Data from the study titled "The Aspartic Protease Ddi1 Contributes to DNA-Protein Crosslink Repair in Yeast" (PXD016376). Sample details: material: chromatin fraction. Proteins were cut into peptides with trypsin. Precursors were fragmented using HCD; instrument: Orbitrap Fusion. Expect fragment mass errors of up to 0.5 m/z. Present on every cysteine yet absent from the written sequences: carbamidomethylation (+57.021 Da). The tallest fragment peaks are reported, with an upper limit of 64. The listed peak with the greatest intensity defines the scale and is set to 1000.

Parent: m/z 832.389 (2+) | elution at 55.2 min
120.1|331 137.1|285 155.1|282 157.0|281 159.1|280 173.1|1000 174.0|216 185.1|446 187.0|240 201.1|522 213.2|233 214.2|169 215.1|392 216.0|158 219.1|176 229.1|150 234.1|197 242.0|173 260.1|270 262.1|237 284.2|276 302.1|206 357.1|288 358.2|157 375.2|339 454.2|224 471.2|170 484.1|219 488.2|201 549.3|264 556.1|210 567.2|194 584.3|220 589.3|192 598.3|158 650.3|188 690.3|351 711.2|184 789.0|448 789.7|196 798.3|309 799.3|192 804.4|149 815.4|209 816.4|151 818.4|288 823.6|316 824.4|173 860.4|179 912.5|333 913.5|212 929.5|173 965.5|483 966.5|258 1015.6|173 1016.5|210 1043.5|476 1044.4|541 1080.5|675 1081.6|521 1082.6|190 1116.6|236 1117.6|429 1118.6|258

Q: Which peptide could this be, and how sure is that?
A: VDSDGFMNSLNSIEK[Label:13C(6)15N(2)]
Confidence: secure, 99%

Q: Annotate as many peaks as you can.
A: immonium F 120.1 | y1-H2O 137.1 | y1 155.1 | a2 187.0 | b2 215.1 | y2 284.2 | b3 302.1 | y4 484.1 | y5 598.3 | y6 711.2 | y7 798.3 | y7 isotope 799.3 | precursor-H2O^2 823.6 | y8 912.5 | y8 isotope 913.5 | y9 1043.5

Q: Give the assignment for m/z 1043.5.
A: The peak at m/z 1043.5 is the ion y9, which here means the last 9 residues (MNSLNSIEK), charge 1+.

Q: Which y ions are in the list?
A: y1, y2, y4, y5, y6, y7, y8 and y9.